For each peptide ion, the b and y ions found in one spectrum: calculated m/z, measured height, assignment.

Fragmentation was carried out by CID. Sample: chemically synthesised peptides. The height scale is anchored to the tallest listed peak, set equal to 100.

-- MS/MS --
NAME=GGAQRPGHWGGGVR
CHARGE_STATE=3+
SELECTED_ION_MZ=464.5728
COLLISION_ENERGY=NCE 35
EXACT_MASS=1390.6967
Peak m/z | height (%) | ion
---: | ---: | ---:
175.12 | 4 | y1
186.09 | 2 | b3
274.19 | 1 | y2
284.15 | 1 | b6 2+
314.15 | 2 | b4
316.17 | 8 | y6 2+
331.21 | 3 | y3
381.19 | 60 | b8 2+
384.70 | 15 | y7 2+
388.23 | 14 | y4
413.21 | 3 | y8 2+
445.25 | 100 | y5
470.25 | 9 | b5
474.23 | 21 | b9 2+
502.74 | 13 | b10 2+
531.25 | 6 | b11 2+
539.79 | 14 | y10 2+
559.77 | 3 | b12 2+
567.30 | 1 | b6
603.82 | 26 | y11 2+
609.30 | 10 | b13 2+
624.32 | 7 | b7
631.33 | 63 | y6
639.33 | 8 | y12 2+
667.84 | 1 | y13 2+
761.38 | 29 | b8

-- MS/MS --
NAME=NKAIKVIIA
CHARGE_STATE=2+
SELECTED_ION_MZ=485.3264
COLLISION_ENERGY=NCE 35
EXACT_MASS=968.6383
Peak m/z | height (%) | ion
---: | ---: | ---:
203.14 | 13 | y2
243.15 | 18 | b2
314.18 | 15 | b3
316.22 | 2 | y3
327.72 | 1 | b6 2+
384.26 | 10 | b7 2+
415.29 | 2 | y4
427.27 | 100 | b4
428.30 | 19 | y8 2+
440.80 | 30 | b8 2+
543.39 | 15 | y5
555.36 | 4 | b5
654.43 | 10 | b6
656.47 | 27 | y6
727.51 | 55 | y7
767.51 | 29 | b7
880.60 | 2 | b8

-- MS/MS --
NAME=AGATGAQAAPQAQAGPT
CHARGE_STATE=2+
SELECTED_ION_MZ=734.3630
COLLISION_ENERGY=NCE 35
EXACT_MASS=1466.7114
Peak m/z | height (%) | ion
---: | ---: | ---:
217.12 | 2 | y2
274.14 | 3 | y3
301.15 | 1 | b4
345.18 | 5 | y4
429.21 | 3 | b6
473.24 | 4 | y5
544.27 | 4 | y6
557.27 | 5 | b7
628.30 | 14 | b8
672.33 | 3 | y7
699.34 | 71 | b9
769.38 | 100 | y8
840.42 | 23 | y9
911.46 | 9 | y10
924.45 | 4 | b11
995.49 | 5 | b12
1039.52 | 5 | y11
1123.55 | 8 | b13
1167.58 | 2 | y13
1194.59 | 12 | b14
1251.61 | 12 | b15

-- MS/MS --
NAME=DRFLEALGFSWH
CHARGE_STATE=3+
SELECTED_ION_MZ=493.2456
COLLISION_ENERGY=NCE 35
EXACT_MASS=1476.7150
Peak m/z | height (%) | ion
---: | ---: | ---:
288.63 | 5 | y4 2+
317.14 | 6 | y5 2+
342.16 | 4 | y2
366.69 | 12 | b6 2+
373.68 | 10 | y6 2+
409.20 | 25 | y7 2+
423.23 | 100 | b7 2+
429.19 | 12 | y3
451.74 | 42 | b8 2+
473.72 | 2 | y8 2+
525.27 | 7 | b9 2+
532.29 | 1 | b4
568.79 | 8 | b10 2+
576.26 | 24 | y4
633.28 | 76 | y5
661.33 | 5 | b5
732.37 | 24 | b6
746.36 | 3 | y6
845.45 | 5 | b7
902.47 | 3 | b8

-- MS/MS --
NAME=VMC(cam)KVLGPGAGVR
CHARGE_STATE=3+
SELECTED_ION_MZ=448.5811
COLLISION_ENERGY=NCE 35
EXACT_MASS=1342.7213
Peak m/z | height (%) | ion
---: | ---: | ---:
175.12 | 2 | y1
231.12 | 10 | b2
278.66 | 15 | y6 2+
307.17 | 8 | y7 2+
331.21 | 5 | y3
363.72 | 2 | y8 2+
366.20 | 2 | b6 2+
391.15 | 4 | b3
394.71 | 2 | b7 2+
402.25 | 3 | y4
413.25 | 3 | y9 2+
443.24 | 4 | b8 2+
459.27 | 7 | y5
477.30 | 7 | y10 2+
507.27 | 3 | b10 2+
519.24 | 1 | b4
556.32 | 4 | y6
557.31 | 100 | y11 2+
585.31 | 2 | b12 2+
613.34 | 4 | y7
618.31 | 1 | b5
622.83 | 17 | y12 2+
726.43 | 2 | y8
731.39 | 4 | b6
788.42 | 4 | b7

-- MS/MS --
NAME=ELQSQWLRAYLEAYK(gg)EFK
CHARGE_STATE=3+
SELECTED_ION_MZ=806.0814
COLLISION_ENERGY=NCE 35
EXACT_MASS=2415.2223
Peak m/z | height (%) | ion
---: | ---: | ---:
243.13 | 11 | b2
294.18 | 19 | y2
333.18 | 6 | y4 2+
371.19 | 13 | b3
414.72 | 8 | y5 2+
423.22 | 15 | y3
450.23 | 8 | y6 2+
458.22 | 7 | b4
514.76 | 12 | y7 2+
521.28 | 14 | b8 2+
556.80 | 28 | b9 2+
571.30 | 14 | y8 2+
586.28 | 5 | b5
638.33 | 38 | b10 2+
652.83 | 8 | y9 2+
665.36 | 55 | y4
688.35 | 19 | y10 2+
694.87 | 44 | b11 2+
759.39 | 49 | b12 2+
766.40 | 42 | y11 2+
772.36 | 15 | b6
794.91 | 29 | b13 2+
822.94 | 20 | y12 2+
828.43 | 85 | y5
876.44 | 18 | b14 2+
885.45 | 13 | b7
899.46 | 78 | y6
915.98 | 74 | y13 2+
980.01 | 19 | y14 2+
997.51 | 15 | b15 2+
1023.53 | 100 | y15 2+
1028.50 | 86 | y7
1041.55 | 9 | b8
1062.03 | 7 | b16 2+
1087.56 | 64 | y16 2+
1112.58 | 25 | b9
1135.57 | 9 | b17 2+
1141.59 | 57 | y8
1144.10 | 13 | y17 2+
1275.65 | 26 | b10
1304.65 | 6 | y9
1375.69 | 6 | y10
1388.73 | 11 | b11
1517.77 | 7 | b12
1588.81 | 3 | b13
1751.88 | 7 | b14

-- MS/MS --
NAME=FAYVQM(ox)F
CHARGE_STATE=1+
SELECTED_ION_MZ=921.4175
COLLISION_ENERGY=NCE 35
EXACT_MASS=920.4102
Peak m/z | height (%) | ion
---: | ---: | ---:
313.12 | 13 | y2
382.18 | 9 | b3
441.18 | 55 | y3
481.24 | 12 | b4
540.25 | 22 | y4
609.30 | 41 | b5
703.31 | 60 | y5
756.34 | 100 | b6
774.35 | 6 | y6

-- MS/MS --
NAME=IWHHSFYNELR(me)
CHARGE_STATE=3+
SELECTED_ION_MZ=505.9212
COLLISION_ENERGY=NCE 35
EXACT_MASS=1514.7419
Peak m/z | height (%) | ion
---: | ---: | ---:
189.13 | 10 | y1
216.13 | 3 | y3 2+
219.12 | 1 | b3 2+
273.16 | 4 | y4 2+
287.65 | 4 | b4 2+
300.17 | 21 | b2
302.22 | 24 | y2
331.16 | 4 | b5 2+
354.69 | 6 | y5 2+
404.70 | 24 | b6 2+
428.22 | 8 | y6 2+
431.26 | 35 | y3
437.23 | 10 | b3
486.23 | 35 | b7 2+
540.27 | 16 | y8 2+
543.25 | 17 | b8 2+
545.30 | 40 | y4
574.29 | 8 | b4
607.77 | 69 | b9 2+
608.80 | 100 | y9 2+
661.32 | 5 | b5
664.31 | 9 | b10 2+
701.84 | 46 | y10 2+
708.37 | 50 | y5
808.39 | 14 | b6
855.44 | 4 | y6
942.47 | 7 | y7
971.45 | 2 | b7
1079.53 | 4 | y8